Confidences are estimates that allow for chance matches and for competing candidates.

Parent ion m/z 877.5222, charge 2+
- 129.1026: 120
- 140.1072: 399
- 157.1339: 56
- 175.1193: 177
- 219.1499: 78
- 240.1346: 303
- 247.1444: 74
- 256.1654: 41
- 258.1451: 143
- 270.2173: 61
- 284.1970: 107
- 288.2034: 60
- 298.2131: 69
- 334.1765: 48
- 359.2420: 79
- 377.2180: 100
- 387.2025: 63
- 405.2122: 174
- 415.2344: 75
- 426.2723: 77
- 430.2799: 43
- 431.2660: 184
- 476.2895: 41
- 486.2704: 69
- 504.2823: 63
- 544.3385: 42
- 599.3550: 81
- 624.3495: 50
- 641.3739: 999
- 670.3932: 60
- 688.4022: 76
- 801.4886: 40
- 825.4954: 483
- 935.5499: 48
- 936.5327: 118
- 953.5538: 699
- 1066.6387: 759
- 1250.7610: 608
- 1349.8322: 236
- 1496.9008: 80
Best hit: ASVFVK(+56.03)LQK(+56.03)PNAAIR
Probability: 0.90
Competing matches: -
Monoisotopic mass: 1753.0250 Da
Backbone bonds with an ion: 11 of 14
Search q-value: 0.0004
Precursor neutral mass: 1753.030 Da
Interpreted peaks:
  175.1193 y1
  219.1499 int(VF-CO)
  240.1346 b3-H2O
  247.1444 int(VF)
  256.1654 int(AAI)
  258.1451 b3
  270.2173 int(K(+56.03)L-CO)
  284.1970 int(VK(+56.03))
  288.2034 y2
  298.2131 int(K(+56.03)L)
  334.1765 int(SVF)
  359.2420 y3
  377.2180 a4
  387.2025 b4-H2O
  405.2122 b4
  426.2723 int(K(+56.03)LQ)
  430.2799 y4
  431.2660 int(FVK(+56.03))
  476.2895 a5
  486.2704 b5-H2O
  504.2823 b5
  624.3495 y6-NH3
  641.3739 y6
  670.3932 b6-H2O
  688.4022 b6
  801.4886 b7
  825.4954 y7
  936.5327 y8-NH3
  953.5538 y8
  1066.6387 y9
  1250.7610 y10
  1349.8322 y11
  1496.9008 y12

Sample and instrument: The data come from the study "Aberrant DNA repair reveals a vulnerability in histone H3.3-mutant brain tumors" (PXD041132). This sample is of Homo sapiens origin. The sample: strain: U2OS; material: cells (histone gel bands from total extract). The digestion used trypsin. Instrument: Q Exactive HF (fragmentation by HCD).